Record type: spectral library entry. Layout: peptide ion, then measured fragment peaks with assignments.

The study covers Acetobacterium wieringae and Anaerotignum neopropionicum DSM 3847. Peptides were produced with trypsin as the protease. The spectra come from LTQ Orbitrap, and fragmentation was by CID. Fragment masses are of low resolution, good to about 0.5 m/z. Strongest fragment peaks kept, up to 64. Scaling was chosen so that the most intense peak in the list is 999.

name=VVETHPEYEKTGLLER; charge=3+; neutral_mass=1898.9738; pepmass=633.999
199.09 (23) b2 / 239.12 (13) / 350.12 (14) / 408.82 (15) / 417.34 (39) y3 / 503.05 (22) / 525.24 (22) / 538.30 (21) a5 / 548.28 (26) b5-H2O / 555.01 (63) y9^2+ /
556.09 (42) / 562.16 (193) y14-H2O^3+ / 562.94 (27) / 566.37 (78) b5 / 567.64 (20) / 568.38 (62) / 587.37 (61) y5 / 588.62 (37) / 595.31 (21) / 601.38 (141) y15^3+ /
607.02 (31) b10^2+ / 612.84 (31) / 613.55 (40) / 616.57 (38) / 617.59 (17) / 619.77 (15) / 622.41 (43) / 624.22 (15) / 624.86 (23) / 625.60 (22) /
648.43 (18) / 657.61 (22) b11^2+ / 659.24 (13) / 668.00 (280) y11^2+ / 668.70 (151) / 669.72 (14) / 670.58 (17) / 671.43 (16) / 688.40 (121) y6 / 689.51 (46) y6 13C /
727.68 (91) y12-H2O^2+ / 728.59 (12) / 736.42 (84) y12^2+ / 737.03 (88) / 778.75 (15) / 787.25 (268) y13^2+ / 792.35 (31) b7 / 816.20 (15) / 817.08 (16) / 833.71 (60) /
834.39 (13) / 842.51 (189) y14-H2O^2+ / 843.12 (263) / 851.85 (999) y14^2+ / 891.60 (20) / 901.32 (77) / 1004.72 (16) / 1066.39 (19) / 1084.53 (76) b9 / 1085.53 (27) b9 13C /
1108.57 (13) / 1212.73 (14) / 1334.73 (40) y11 / 1335.73 (30) y11 13C
Probability: 0.99

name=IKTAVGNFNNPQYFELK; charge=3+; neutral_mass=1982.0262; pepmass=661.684
260.23 (111) y2 / 400.18 (77) / 462.77 (823) y7^2+ / 463.47 (274) / 504.65 (79) / 508.02 (66) / 513.37 (336) b5 / 520.19 (165) y8^2+ / 521.84 (286) / 530.50 (277) b10^2+ /
531.61 (295) / 536.40 (170) y4 / 554.31 (74) / 579.29 (77) / 612.89 (156) / 618.49 (119) / 626.01 (91) / 634.22 (81) / 641.08 (75) / 642.82 (144) b12^2+ /
643.46 (103) / 644.45 (112) / 646.84 (169) / 649.85 (163) / 650.58 (694) y10^2+ / 684.31 (67) b7 / 699.42 (399) y5 / 700.47 (139) y5 13C / 707.44 (71) y11^2+ / 715.62 (76) /
716.38 (91) / 724.51 (62) b13^2+ / 735.77 (119) y12^2+ / 736.44 (162) / 785.69 (156) y13^2+ / 827.31 (114) / 831.56 (93) b8 / 845.25 (99) / 853.94 (115) / 854.58 (131) /
862.61 (358) b15^2+ / 869.73 (62) / 871.26 (71) / 872.05 (82) / 901.36 (67) / 902.11 (69) / 909.34 (97) / 910.67 (95) / 919.32 (120) b16^2+ / 923.88 (131) /
924.49 (999) y7 / 925.47 (482) y7 13C / 926.75 (79) / 929.36 (67) / 930.72 (81) / 931.59 (63) / 945.49 (88) b9 / 1025.50 (65) / 1038.52 (203) y8 / 1042.39 (145) /
1059.01 (66) / 1059.62 (372) b10 / 1060.57 (76) b10 13C / 1152.45 (69)
Probability: 0.99

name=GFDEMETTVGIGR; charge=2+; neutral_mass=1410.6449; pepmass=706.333
232.09 (332) y2 / 345.29 (154) y3 / 402.31 (999) y4 / 501.44 (412) y5 / 580.21 (112) b5 / 602.45 (216) y6 / 615.39 (71) / 641.50 (72) / 654.01 (108) / 677.37 (282) /
683.25 (73) / 685.43 (74) y7-H2O / 688.45 (385) / 690.47 (73) / 691.28 (62) / 693.56 (65) / 694.48 (76) / 696.64 (103) / 697.50 (347) precursor-H2O^2+ / 727.58 (84) /
740.22 (86) / 740.90 (69) / 777.40 (181) / 783.18 (168) / 784.19 (100) / 786.33 (95) / 786.97 (84) / 797.06 (86) / 810.14 (102) b7 / 811.45 (68) /
818.49 (69) / 819.32 (67) / 824.54 (604) / 825.84 (274) / 831.88 (123) / 832.62 (701) y8 / 841.64 (67) / 847.38 (138) / 853.36 (213) / 854.27 (162) /
866.53 (111) / 867.33 (85) / 870.15 (71) / 872.19 (290) / 873.08 (300) / 875.50 (133) / 879.05 (83) / 891.86 (79) / 893.21 (129) b8-H2O / 911.28 (167) b8 /
963.38 (264) y9 / 974.30 (147) / 991.73 (86) / 992.44 (484) b9-H2O / 1010.21 (516) b9 / 1049.27 (156) b10-H2O / 1067.36 (171) b10 / 1092.47 (102) y10 / 1144.25 (73) / 1162.37 (444) b11-H2O /
1179.63 (105) / 1180.30 (901) b11 / 1207.47 (87) y11 / 1237.44 (123) b12
Probability: 0.99

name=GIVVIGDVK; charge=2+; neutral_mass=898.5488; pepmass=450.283
142.91 (153) a2 / 171.04 (137) b2 / 220.90 (34) / 225.17 (276) / 226.10 (64) / 245.86 (98) / 253.10 (34) / 270.11 (241) b3 / 276.32 (33) / 320.97 (51) /
326.41 (64) / 328.19 (59) / 337.93 (34) / 340.84 (43) / 361.00 (118) y3 / 363.46 (44) / 365.15 (191) y7^2+ / 369.01 (224) b4 / 378.24 (37) / 378.92 (58) /
385.03 (97) / 393.58 (90) / 400.99 (88) / 405.81 (32) / 408.22 (44) / 410.37 (37) / 413.94 (54) / 414.98 (97) / 418.17 (489) y4 / 422.50 (83) /
423.70 (44) / 426.56 (35) / 427.46 (42) / 430.59 (33) / 431.73 (39) / 432.37 (340) / 433.38 (120) / 434.30 (43) / 438.20 (57) / 441.08 (463) precursor-H2O^2+ /
443.84 (33) / 453.97 (35) / 482.26 (404) b5 / 488.22 (46) / 498.57 (36) / 531.43 (438) y5 / 539.38 (211) b6 / 560.94 (45) / 611.63 (46) / 630.41 (999) y6 /
637.42 (35) / 654.57 (100) / 655.46 (56) / 673.75 (58) / 684.33 (78) / 685.25 (33) / 700.69 (67) / 722.39 (62) / 724.83 (35) / 729.51 (779) y7 /
730.57 (140) y7 13C / 753.34 (96) b8 / 768.38 (253) / 785.26 (43)
Probability: 0.99

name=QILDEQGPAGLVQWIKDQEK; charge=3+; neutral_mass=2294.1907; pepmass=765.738
245.21 (70) / 313.07 (50) / 337.10 (55) b3-H2O / 358.24 (97) / 407.23 (51) / 452.39 (139) b4-H2O / 453.15 (70) / 485.80 (51) / 519.39 (112) y4 / 538.42 (53) /
581.35 (82) b5-H2O / 582.05 (83) / 583.23 (47) / 586.86 (386) / 587.51 (185) y9^2+ / 647.45 (125) y5 / 652.70 (671) / 667.23 (145) / 668.42 (83) / 672.65 (150) y11^2+ /
679.62 (84) / 685.63 (265) y18^3+ / 709.58 (87) / 748.70 (54) / 749.69 (135) / 753.82 (135) / 754.51 (105) / 756.54 (375) y13^2+ / 760.43 (48) y6 / 785.00 (999) y14^2+ /
785.69 (316) / 840.26 (175) / 841.18 (115) / 848.81 (523) y15^2+ / 849.55 (345) / 862.74 (142) / 863.38 (557) b8-H2O / 864.33 (165) b8-H2O 13C / 895.98 (220) / 904.85 (159) /
912.43 (77) / 913.74 (795) y16^2+ / 933.45 (333) / 934.23 (336) / 934.95 (58) / 937.94 (115) / 946.71 (80) / 962.52 (200) / 970.85 (372) y17^2+ / 971.53 (423) /
976.57 (139) / 983.31 (80) / 991.55 (61) b10-H2O / 1001.72 (71) b18-H2O^2+ / 1019.38 (51) / 1027.47 (640) y18^2+ / 1028.14 (643) / 1029.27 (84) / 1065.92 (79) / 1074.83 (69) /
1075.65 (128) / 1104.61 (139) b11-H2O / 1172.47 (820) / 1173.54 (502)
Probability: 0.99